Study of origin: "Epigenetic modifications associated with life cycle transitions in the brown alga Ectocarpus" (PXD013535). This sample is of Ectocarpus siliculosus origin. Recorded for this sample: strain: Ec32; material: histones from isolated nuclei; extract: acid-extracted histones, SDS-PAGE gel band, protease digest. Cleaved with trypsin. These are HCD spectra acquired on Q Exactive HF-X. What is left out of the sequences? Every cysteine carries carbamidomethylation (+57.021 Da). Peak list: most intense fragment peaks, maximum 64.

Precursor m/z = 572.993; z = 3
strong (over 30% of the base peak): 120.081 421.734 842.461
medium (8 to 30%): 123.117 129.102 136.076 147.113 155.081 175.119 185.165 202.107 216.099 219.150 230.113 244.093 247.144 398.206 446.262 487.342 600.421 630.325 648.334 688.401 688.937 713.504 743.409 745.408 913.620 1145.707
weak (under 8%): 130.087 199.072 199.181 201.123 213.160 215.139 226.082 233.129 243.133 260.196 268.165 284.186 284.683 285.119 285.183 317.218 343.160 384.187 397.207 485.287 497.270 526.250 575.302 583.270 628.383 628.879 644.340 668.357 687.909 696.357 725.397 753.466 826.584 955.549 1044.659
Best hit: NEVTQTMSILLALKR - 0.99
Modifications: none | Formula: C74H133N21O23S | Calculated mass: 1715.9604 Da | Share of listed intensity explained: 19% | Precursor neutral mass: 1715.957 Da | Residues whose order the peaks leave open: N1-E2, T4-Q5, L11-K14
Ion assignments:
175.119 → y1
600.421 → y5
713.504 → y6
826.584 → y7
913.620 → y8
1044.659 → y9
1145.707 → y10
687.909 → y12^2
244.093 → b2
343.160 → b3
628.383 → y11-H2O^2
628.879 → y11-NH3^2
226.082 → b2-H2O
216.099 → a2
Another precursor seems to contribute: FVVGSGTIIPGLEEGIK [z=3] - y1 147.113, b2 247.144, y2 260.196, y3 317.218, y4 446.262, y5 575.302, b7 648.334, y7 745.408, y8 842.461, y9 955.549